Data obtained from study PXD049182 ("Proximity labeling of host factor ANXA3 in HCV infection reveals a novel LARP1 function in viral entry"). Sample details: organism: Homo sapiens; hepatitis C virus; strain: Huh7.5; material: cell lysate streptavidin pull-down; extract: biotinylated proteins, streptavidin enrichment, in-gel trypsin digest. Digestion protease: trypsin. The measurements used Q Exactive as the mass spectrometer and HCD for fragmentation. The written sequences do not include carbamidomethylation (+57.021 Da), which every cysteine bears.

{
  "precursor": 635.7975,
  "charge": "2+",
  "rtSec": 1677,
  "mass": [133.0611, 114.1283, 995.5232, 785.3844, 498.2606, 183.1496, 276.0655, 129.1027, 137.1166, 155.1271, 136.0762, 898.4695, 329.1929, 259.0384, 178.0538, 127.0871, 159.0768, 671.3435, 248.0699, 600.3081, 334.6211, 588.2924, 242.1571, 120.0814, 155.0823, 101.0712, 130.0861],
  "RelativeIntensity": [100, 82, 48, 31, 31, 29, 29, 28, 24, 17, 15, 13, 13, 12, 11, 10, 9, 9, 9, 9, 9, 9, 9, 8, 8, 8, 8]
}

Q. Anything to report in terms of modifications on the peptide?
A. Yes, namely a heavy SILAC label on K12.

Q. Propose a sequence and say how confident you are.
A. DCPLNAEAASSK[Label:13C(6)15N(2)] (0.99)

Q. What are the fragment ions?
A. 137.1166 [y1-H2O]; 155.1271 [y1]; 242.1571 [y2]; 248.0699 [a2]; 276.0655 [b2]; 329.1929 [y3]; 498.2606 [y10++]; 600.3081 [y6]; 671.3435 [y7]; 785.3844 [y8]; 898.4695 [y9]; 995.5232 [y10]

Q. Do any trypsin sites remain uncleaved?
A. No missed sites.